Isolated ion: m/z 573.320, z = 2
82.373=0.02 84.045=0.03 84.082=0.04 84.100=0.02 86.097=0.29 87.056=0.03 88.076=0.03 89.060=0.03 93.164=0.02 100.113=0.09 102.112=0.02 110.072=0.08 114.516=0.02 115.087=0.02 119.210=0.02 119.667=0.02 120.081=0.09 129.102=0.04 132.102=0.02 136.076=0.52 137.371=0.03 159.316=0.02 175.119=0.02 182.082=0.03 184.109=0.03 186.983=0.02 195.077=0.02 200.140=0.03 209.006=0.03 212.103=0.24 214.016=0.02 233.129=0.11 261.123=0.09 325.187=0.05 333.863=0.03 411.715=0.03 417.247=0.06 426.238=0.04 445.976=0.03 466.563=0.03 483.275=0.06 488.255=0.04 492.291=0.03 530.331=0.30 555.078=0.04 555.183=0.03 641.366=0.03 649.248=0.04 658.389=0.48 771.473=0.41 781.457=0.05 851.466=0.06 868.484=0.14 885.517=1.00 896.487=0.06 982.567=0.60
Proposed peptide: YPNLQLREI
Confidence in the match: almost certain
Protein: Pumilio homolog 1 (PUM1, Q14671) | Species: Homo sapiens | Neutral mass: 1144.625 Da
Fragment annotation: 132.102 y1 | 417.247 y3 | 530.331 y4 | 658.389 y5 | 771.473 y6 | 885.517 y7 | 982.567 y8 | 261.123 b2 | 488.255 b4 | 641.366 y5-NH3 | 483.275 y8-NH3 2+ | 233.129 a2 | 184.109 int. PN-CO | 212.103 int. PN | 325.187 int. PNL | 84.045 E-H2O immonium | 86.097 L/I immonium | 87.056 N immonium | 136.076 Y immonium

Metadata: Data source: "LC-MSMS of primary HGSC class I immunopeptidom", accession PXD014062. Material from Homo sapiens was analysed. Experimental condition: material: ovarian tumor tissue; clinical group: high-grade serous ovarian carcinoma; extract: MHC class I immunoprecipitated peptides (W6/32). Data were acquired on peptides that had not been treated with a protease. The data come from Q Exactive HF.